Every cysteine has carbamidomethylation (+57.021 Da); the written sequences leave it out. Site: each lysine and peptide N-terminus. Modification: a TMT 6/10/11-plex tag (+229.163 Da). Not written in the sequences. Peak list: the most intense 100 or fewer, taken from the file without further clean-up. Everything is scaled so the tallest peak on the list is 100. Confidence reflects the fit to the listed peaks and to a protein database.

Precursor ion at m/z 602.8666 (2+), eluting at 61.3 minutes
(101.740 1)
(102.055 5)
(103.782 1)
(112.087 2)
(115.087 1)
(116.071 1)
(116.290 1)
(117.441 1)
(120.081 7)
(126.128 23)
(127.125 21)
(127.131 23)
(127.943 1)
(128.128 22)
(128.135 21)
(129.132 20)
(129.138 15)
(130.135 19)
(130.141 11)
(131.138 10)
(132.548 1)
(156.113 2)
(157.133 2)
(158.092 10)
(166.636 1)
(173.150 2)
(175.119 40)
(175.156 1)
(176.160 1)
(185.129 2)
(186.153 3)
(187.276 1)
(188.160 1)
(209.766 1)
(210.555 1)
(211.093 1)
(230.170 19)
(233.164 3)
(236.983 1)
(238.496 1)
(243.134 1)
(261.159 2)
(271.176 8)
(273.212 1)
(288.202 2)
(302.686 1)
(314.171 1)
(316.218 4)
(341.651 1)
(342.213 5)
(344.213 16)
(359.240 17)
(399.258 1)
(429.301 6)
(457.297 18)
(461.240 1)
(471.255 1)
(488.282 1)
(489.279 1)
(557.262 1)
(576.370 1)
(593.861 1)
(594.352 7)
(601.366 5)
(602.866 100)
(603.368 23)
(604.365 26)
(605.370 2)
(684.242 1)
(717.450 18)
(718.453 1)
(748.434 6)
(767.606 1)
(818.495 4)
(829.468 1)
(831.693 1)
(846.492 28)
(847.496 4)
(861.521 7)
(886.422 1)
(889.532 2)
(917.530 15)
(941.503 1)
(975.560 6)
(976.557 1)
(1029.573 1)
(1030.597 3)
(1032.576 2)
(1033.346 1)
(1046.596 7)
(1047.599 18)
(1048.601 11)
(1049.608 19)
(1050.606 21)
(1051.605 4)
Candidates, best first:
1. NLFLEALR: 99%
Modified residues: only the fixed ones
Bond coverage: 6 of 7
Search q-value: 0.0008
Protein: Apoptosis-associated speck-like protein containing a CARD (Pycard, Q8CHK8)
Residues: 173-180
Species: Rattus norvegicus
Marked peaks:
102.055	imm E
112.087	imm R-NH3
120.081	imm F
126.128	reporter ion
127.125	reporter ion
127.131	reporter ion
128.128	reporter ion
128.135	reporter ion
129.132	reporter ion
129.138	reporter ion
130.135	reporter ion
130.141	reporter ion
131.138	reporter ion
157.133	AL-CO internal
158.092	y1-NH3
175.119	y1
185.129	AL internal
230.170	intact tag
233.164	LF-CO internal
243.134	LE internal
261.159	LF internal
271.176	y2-NH3
288.202	y2
314.171	LEA internal
316.218	a1
342.213	y3-NH3
344.213	b1
359.240	y3
429.301	a2
457.297	b2
461.240	FLEA internal
471.255	y4-NH3
488.282	y4
576.370	a3
593.861	parent-H2O^2
594.352	parent-NH3^2
602.866	parent^2
603.368	parent^2 M+1
717.450	b4
718.453	b4 M+1
748.434	y6
818.495	a5
829.468	b5-NH3
846.492	b5
847.496	b5 M+1
861.521	y7
889.532	a6
917.530	b6

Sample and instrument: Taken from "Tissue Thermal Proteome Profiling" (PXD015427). Sample from Rattus norvegicus. Proteins were cut into peptides with trypsin. Spectra were recorded on Q Exactive using HCD fragmentation.